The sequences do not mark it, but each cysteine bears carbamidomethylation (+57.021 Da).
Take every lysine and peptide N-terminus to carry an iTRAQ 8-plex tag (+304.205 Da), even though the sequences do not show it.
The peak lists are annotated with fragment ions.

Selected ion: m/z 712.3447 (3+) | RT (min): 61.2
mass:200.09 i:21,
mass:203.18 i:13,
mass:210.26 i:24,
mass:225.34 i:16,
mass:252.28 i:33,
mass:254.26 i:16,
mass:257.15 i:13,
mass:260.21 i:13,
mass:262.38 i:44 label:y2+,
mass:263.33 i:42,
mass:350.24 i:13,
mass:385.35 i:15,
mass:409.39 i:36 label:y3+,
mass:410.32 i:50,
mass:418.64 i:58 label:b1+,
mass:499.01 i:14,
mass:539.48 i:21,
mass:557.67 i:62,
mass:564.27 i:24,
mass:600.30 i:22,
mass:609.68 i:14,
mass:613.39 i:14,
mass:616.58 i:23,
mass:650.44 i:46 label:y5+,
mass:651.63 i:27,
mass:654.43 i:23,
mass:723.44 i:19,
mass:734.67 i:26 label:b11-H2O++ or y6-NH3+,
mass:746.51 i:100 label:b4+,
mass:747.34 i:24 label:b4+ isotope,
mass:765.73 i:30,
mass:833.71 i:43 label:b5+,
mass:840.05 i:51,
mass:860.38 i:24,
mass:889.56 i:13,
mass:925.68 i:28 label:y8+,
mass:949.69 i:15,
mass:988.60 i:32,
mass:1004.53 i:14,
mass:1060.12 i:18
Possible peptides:
1. LNDVSDM[+15.9949]DSSTQIFSR	90%
Modified residues: oxidation on M7; Formula: C81[13C]7H143N24[15N]O34S; Calculated mass: 2134.0155 Da; Intensity explained: 36%; Neutral mass: 2134.012 Da

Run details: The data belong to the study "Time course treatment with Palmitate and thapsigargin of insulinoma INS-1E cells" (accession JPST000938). The sample was sourced from Rattus rattus. The sample: material: INS-1E insulinoma cells; strain: INS-1E. Proteins were digested with trypsin. The instrument was LTQ Orbitrap Velos, and the fragmentation method was CID. Fragment tolerance: 0.5 m/z.